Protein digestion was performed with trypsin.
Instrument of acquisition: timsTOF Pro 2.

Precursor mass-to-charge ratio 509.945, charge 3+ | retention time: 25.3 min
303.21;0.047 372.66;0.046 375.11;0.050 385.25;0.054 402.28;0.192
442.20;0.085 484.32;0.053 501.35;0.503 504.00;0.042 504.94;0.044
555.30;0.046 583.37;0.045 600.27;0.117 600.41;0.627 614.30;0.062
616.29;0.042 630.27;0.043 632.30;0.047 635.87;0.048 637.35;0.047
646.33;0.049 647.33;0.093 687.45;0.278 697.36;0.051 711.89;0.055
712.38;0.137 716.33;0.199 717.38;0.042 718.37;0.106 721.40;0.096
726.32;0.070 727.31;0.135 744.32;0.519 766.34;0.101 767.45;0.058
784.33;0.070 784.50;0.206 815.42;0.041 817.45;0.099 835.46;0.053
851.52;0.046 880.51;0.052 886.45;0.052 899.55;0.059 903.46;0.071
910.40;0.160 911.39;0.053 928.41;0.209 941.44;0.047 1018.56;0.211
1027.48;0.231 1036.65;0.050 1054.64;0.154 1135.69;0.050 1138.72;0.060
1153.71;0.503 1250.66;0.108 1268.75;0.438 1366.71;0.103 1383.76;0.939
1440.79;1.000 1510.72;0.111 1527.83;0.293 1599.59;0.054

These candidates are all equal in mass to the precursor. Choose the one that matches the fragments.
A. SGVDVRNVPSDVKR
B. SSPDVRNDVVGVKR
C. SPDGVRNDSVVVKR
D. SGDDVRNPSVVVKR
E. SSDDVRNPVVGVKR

Best fit: D

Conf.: 0.99
Annotation: y2 at 303.21, y3 at 402.28, y4 at 501.35, y5 at 600.41, y6 at 687.45, y7 at 784.50, y9 at 1054.64, y10 at 1153.71, y11 at 1268.75, y12 at 1383.76, y13 at 1440.79, b4 at 375.11, b6 at 630.27, b7 at 744.32, b7^2 at 372.66, b9 at 928.41, b10 at 1027.48, y3-NH3 at 385.25, y4-NH3 at 484.32, y10-H2O at 1135.69, y12-NH3 at 1366.71, y13-H2O^2 at 711.89, y13-NH3^2 at 712.38, b7-H2O at 726.32, b7-NH3 at 727.31, b9-H2O at 910.40, b9-NH3 at 911.39, a7 at 716.33